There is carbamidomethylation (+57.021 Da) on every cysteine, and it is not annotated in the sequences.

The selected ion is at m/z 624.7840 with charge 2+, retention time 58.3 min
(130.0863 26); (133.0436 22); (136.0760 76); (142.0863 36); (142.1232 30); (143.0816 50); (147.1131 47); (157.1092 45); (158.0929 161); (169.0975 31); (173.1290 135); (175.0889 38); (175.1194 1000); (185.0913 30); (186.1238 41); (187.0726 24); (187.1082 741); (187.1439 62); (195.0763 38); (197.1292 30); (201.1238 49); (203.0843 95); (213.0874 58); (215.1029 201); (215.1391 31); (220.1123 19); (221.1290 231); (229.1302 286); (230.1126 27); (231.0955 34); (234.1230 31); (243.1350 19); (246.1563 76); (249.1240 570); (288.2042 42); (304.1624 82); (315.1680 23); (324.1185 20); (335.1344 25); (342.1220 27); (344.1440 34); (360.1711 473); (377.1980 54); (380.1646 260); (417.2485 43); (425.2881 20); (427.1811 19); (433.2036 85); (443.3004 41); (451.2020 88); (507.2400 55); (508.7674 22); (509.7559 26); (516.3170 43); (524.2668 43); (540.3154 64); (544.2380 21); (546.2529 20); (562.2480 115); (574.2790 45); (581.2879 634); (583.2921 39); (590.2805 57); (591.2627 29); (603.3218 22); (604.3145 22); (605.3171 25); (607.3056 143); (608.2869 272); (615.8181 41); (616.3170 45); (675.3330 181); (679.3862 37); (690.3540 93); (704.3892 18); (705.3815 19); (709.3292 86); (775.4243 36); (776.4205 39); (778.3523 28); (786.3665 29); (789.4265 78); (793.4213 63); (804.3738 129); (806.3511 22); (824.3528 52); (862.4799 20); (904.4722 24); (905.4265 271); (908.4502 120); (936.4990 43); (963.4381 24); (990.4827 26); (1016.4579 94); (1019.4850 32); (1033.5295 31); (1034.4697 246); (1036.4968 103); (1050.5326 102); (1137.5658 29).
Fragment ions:
175.1194 y1
304.1624 y2
433.2036 y3
562.2480 y4
675.3330 y5
804.3738 y6
905.4265 y7
1034.4697 y8
215.1029 b2
344.1440 b3
157.1092 y1-H2O
158.0929 y1-NH3
544.2380 y4-H2O
786.3665 y6-H2O
1016.4579 y8-H2O
427.1811 b4-H2O
187.1082 a2
Top candidate: DVETELEEER
Match confidence: 0.99
Modifications: none
Cleavages seen: 8 of 9
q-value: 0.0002
Order not fixed by the main ion series: D1-V2

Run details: Sample species: Bombyx mori. Sample details: material: whole animal; time: pupa, day 3 post-pupation; stage: pupa. Proteins were proteolysed with trypsin. Precursors were fragmented using HCD; instrument: Orbitrap Exploris 480.